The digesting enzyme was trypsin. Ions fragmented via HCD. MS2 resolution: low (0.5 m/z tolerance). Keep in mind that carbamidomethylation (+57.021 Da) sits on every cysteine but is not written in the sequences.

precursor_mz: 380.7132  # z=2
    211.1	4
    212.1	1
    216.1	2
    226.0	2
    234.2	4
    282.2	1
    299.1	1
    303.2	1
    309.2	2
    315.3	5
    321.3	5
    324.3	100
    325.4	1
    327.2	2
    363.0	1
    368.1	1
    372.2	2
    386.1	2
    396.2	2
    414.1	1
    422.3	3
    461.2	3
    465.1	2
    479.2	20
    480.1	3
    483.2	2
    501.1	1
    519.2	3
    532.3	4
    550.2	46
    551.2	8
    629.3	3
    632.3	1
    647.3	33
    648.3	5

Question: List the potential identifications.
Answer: LPAGTSSK - 99%

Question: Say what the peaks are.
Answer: y2 +SK at 234.2, y5 +GTS at 479.2, y6 +A at 550.2, y7 +P at 647.3, y7 2+ at 324.3, b2 +LP at 211.1, y5-H2O at 461.2, y6-H2O at 532.3, y7-H2O at 629.3, y5 iso1 at 480.1, y6 iso1 at 551.2, y7 iso1 at 648.3